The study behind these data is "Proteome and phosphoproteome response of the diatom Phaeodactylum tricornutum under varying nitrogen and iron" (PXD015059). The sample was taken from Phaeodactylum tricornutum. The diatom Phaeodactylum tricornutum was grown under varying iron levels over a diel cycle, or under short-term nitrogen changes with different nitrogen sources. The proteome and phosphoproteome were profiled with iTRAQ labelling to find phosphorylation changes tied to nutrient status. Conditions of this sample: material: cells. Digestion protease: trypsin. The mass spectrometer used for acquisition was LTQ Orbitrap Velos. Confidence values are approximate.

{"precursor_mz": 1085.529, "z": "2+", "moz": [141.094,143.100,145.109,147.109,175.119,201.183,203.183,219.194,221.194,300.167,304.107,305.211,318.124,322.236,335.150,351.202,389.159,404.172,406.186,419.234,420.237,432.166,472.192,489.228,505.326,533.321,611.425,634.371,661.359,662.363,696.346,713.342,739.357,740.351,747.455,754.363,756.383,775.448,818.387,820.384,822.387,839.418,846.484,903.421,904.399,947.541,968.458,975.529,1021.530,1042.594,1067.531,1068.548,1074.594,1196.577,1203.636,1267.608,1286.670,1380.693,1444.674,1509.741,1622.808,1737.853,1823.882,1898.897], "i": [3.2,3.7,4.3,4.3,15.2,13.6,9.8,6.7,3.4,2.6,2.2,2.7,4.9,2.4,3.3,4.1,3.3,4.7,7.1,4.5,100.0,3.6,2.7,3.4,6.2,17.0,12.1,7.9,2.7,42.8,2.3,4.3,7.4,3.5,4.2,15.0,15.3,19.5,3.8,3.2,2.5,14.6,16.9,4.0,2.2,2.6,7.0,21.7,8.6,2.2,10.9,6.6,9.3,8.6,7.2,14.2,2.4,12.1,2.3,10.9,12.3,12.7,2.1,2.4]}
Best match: (itraq8)-DIELAEVEM(ox)PGLM(ox)AC(cam)R
Reliability: 0.98
Other candidates: none found
Chemical formula: C83[13C]7H152N23[15N]O31S3
Bonds covered: 12 of 15
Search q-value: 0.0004
Protein: Adenosylhomocysteinase (PHATRDRAFT_18319, B7FT14)
Position in protein: 20-35
Measured neutral mass: 2169.043 Da
Labelled peaks: 175.119 [y1], 305.211 [cleaved tag], 318.124 [y2-NH3], 335.150 [y2], 389.159 [y3-NH3], 406.186 [y3], 420.237 [b1], 505.326 [a2], 533.321 [b2], 634.371 [a3], 662.363 [b3], 747.455 [a4], 756.383 [y7-CH4SO], 775.448 [b4], 820.384 [y7], 846.484 [b5], 975.529 [b6], 1074.594 [b7], 1203.636 [b8], 1286.670 [b9-CH4SO]